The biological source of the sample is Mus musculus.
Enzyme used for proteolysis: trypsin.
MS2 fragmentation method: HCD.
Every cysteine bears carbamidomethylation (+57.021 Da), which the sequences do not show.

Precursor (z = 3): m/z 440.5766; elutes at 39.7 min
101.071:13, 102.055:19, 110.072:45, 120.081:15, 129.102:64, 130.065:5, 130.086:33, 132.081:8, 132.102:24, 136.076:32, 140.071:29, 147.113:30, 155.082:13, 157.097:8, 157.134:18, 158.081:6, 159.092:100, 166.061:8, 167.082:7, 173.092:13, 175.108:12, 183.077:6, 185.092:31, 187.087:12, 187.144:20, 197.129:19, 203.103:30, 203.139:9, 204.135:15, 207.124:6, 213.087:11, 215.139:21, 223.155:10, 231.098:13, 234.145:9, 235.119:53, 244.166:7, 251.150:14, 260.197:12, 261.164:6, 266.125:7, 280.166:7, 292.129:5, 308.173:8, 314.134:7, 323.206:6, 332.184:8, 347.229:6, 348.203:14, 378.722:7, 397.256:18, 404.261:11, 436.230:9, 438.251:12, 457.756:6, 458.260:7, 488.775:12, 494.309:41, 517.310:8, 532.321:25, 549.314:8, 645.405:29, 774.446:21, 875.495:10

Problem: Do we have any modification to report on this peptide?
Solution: The answer is no.

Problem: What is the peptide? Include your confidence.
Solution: ETLTTELQTRK
How sure: 99%

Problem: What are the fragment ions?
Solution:
m/z 101.07: imm Q
m/z 102.06: a(1)
m/z 129.10: y(1)-H2O
m/z 130.09: y(1)-NH3
m/z 147.11: y(1)
m/z 203.10: a(2)
m/z 213.09: b(2)-H2O
m/z 231.10: b(2)
m/z 323.21: y(5)(2+)
m/z 378.72: y(6)-H2O(2+)
m/z 404.26: y(3)
m/z 438.25: y(7)(2+)
m/z 488.78: y(8)(2+)
m/z 532.32: y(4)
m/z 645.41: y(5)
m/z 774.45: y(6)
m/z 875.50: y(7)